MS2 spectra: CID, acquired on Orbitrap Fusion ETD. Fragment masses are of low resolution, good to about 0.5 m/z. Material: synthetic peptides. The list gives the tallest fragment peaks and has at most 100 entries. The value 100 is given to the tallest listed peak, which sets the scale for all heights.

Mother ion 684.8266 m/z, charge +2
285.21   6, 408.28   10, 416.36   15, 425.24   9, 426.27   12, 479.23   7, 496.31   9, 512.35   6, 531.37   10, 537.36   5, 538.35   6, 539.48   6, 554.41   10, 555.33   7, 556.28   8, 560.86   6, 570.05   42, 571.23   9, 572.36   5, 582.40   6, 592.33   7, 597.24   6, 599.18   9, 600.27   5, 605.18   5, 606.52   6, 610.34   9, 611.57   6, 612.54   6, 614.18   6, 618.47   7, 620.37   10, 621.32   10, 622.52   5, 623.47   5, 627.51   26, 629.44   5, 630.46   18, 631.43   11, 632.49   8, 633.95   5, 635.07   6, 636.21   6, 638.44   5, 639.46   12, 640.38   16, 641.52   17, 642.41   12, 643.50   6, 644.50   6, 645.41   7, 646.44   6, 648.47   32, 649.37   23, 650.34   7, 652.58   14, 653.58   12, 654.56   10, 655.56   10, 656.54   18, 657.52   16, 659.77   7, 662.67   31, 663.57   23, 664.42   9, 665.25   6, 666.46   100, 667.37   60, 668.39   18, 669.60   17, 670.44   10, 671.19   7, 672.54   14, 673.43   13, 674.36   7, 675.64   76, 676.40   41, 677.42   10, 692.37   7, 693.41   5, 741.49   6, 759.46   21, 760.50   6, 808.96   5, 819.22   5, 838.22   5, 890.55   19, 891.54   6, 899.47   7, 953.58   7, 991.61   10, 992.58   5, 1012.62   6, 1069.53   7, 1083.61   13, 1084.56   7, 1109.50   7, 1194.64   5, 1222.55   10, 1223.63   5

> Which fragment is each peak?
416.36 -> y3; 479.23 -> b4; 496.31 -> y8++; 531.37 -> y4; 570.05 -> y9++; 592.33 -> b5-H2O; 610.34 -> b5; 627.51 -> y10++; 630.46 -> y5; 675.64 -> prec-H2O++; 741.49 -> y6-H2O; 759.46 -> y6; 760.50 -> y6 isotope; 890.55 -> y7; 891.54 -> y7 isotope; 953.58 -> b8; 991.61 -> y8; 992.58 -> y8 isotope; 1109.50 -> b9; 1222.55 -> b10; 1223.63 -> b10 isotope

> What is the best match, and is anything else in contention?
1) DDFTMEVDRLK | 99%

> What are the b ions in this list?
b4, b5, b8, b9 and b10.

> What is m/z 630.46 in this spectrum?
The signal at m/z 630.46 corresponds to y5, namely the last 5 residues (VDRLK), charge 1+.

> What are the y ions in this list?
y3, y4, y5, y6, y7, y8, y9 and y10.